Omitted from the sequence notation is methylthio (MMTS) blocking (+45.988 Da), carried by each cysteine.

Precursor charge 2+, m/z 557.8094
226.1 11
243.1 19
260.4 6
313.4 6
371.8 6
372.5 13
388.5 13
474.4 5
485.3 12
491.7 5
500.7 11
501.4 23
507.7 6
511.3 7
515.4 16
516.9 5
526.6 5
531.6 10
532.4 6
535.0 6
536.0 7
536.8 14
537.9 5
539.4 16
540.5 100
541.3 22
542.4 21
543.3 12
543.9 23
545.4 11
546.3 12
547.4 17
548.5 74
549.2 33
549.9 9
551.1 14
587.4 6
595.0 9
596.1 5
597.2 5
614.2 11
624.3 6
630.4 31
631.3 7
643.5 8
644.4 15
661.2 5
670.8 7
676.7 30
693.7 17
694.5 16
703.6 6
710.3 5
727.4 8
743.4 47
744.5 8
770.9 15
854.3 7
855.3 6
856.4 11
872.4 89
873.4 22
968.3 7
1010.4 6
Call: NQELEIQLK (confident, 99%)
Formula: C48H83N13O17 | Mass error: +1.1 ppm | Cleavages seen: 6 of 8 | Source protein: WH2 domain-containing protein (BEMITA_LOCUS10369, A0A9P0CCU1) | Residues: 436-444 | Species: Bemisia tabaci | Measured neutral mass: 1113.604 Da
Assignments:
| m/z | ion |
|---|---|
| 872.4 | y7 |
| 548.5 | p-H2O++ |
| 743.4 | y6 |
| 630.4 | y5 |
| 501.4 | y4 |
| 873.4 | y7 isotope |
| 243.1 | b2 |
| 372.5 | y6++ |
| 485.3 | b4 |
| 500.7 | y8++ |
| 614.2 | b5 |
| 226.1 | b2-NH3 |
| 744.5 | y6 isotope |
| 727.4 | b6 |
| 631.3 | y5 isotope |
| 710.3 | b6-NH3 |

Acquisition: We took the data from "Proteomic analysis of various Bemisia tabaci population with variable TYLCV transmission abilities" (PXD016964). The sample material stems from Bemisia tabaci. Sample conditions: material: whole adult insects; medium: cotton seedlings. Proteins were proteolysed with trypsin. Data acquired on LTQ Orbitrap Velos. Fragment m/z values are accurate only to about 0.5.